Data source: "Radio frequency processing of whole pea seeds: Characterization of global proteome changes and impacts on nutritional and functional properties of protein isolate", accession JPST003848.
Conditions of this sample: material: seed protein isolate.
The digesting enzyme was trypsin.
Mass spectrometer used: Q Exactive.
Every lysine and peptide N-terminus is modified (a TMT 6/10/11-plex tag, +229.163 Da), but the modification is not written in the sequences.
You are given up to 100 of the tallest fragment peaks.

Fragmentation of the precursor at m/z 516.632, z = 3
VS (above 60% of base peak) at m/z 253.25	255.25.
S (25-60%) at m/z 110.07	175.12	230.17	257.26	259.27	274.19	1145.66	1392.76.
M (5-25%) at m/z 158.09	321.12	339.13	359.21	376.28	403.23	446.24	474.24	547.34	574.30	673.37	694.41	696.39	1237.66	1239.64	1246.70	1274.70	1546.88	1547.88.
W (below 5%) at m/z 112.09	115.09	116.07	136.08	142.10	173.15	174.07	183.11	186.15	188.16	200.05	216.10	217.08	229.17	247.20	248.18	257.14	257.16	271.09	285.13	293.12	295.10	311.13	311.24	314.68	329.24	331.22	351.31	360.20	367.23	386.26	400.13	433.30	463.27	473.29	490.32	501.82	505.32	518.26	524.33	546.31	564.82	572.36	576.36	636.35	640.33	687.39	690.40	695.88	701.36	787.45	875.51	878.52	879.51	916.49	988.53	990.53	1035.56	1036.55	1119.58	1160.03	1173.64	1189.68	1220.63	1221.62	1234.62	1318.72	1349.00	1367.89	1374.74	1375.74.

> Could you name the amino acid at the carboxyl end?
Arginine, R.

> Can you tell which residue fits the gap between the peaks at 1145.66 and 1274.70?
Gap of 129.04 observed, consistent with residue mass 129.04 for glutamate (E).

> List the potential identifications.
ESQVKDEVR
Assignment confidence: 0.99

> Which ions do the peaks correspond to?
112.09 immonium R-NH3, 158.09 y1-NH3, 175.12 y1, 230.17 whole tag, 257.16 y2-NH3, 274.19 y2, 331.22 a1, 359.21 b1, 403.23 y3, 446.24 b2, 518.26 y4, 546.31 a3, 564.82 b6-NH3++, 572.36 VKD internal, 574.30 b3, 673.37 b4, 687.39 b8++, 875.51 y5, 1145.66 b6, 1189.68 y8, 1246.70 a7, 1274.70 b7, 1547.88 precursor

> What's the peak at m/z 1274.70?
Assignment for m/z 1274.70: b7, i.e. the first 7 residues (ESQVKDE), charge 1+.

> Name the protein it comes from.
threonine--tRNA ligase (KIW84_023212, A0A9D5B665, Pisum sativum), residues 462 to 470.

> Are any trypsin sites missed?
Cleavage did not occur after K5; the total is 1.

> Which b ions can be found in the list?
b1, b2, b3, b4, b6, b7 and b8.